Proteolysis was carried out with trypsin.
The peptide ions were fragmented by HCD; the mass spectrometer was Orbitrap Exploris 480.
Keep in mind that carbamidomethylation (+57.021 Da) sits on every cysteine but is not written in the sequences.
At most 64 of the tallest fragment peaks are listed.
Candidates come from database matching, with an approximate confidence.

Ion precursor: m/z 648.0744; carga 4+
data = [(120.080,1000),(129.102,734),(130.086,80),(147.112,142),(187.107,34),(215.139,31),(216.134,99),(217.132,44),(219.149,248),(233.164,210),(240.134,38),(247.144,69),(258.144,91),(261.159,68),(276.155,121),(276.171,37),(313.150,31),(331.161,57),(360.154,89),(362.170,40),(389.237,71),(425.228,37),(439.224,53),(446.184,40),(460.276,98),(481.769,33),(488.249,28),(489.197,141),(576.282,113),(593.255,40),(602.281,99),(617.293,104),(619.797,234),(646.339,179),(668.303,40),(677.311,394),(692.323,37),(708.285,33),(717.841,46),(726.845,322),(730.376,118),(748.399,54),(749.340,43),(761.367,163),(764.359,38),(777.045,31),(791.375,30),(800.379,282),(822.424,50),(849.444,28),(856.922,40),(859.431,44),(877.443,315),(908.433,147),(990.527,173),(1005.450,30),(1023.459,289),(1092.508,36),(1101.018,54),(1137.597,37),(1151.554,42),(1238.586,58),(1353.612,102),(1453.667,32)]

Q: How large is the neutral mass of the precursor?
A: 2588.268 Da, obtained as 4 × (m/z − 1.00728).

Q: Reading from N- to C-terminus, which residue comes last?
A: Lysine (K).

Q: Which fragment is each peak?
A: 120.080 is Imm-F; 129.102 is y(1)-H2O; 130.086 is y(1)-NH3; 147.112 is y(1); 216.134 is internal-SK; 219.149 is internal-FV-CO; 233.164 is a(2); 247.144 is internal-FV; 258.144 is y(2)-H2O; 261.159 is b(2); 276.155 is y(2); 276.171 is internal-FK; 313.150 is internal-DSK-H2O; 331.161 is internal-DSK; 360.154 is internal-PFD; 362.170 is internal-FVD; 389.237 is y(3); 439.224 is b(7)++; 446.184 is internal-DSKD; 460.276 is y(4); 488.249 is internal-KPFD; 489.197 is internal-PFDE; 576.282 is y(10)++; 602.281 is internal-PFDEL; 619.797 is y(11)++; 646.339 is y(6); 668.303 is y(12)-H2O++; 677.311 is y(12)++; 717.841 is y(13)-H2O++; 726.845 is y(13)++; 748.399 is b(6); 761.367 is y(7); 777.045 is y(20)+++; 791.375 is y(14)-H2O++; 800.379 is y(14)++; 849.444 is a(7); 856.922 is y(15)++; 859.431 is b(7)-H2O; 877.443 is b(7); 908.433 is y(8); 990.527 is b(8); 1005.450 is y(9)-H2O; 1023.459 is y(9); 1092.508 is b(19)-NH3++; 1101.018 is b(19)++; 1137.597 is b(9); 1151.554 is y(10); 1238.586 is y(11); 1353.612 is y(12)

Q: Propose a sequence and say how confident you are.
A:
1) LFKPFDELFVDSKDFDGEALEK 0.99

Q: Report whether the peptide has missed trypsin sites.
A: Cleavage did not occur after K13; the total is 1.

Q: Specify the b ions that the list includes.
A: b2, b6, b7, b8, b9 and b19.

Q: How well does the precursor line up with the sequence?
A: That is an error of -0.1 ppm, since the calculated m/z is 648.0744.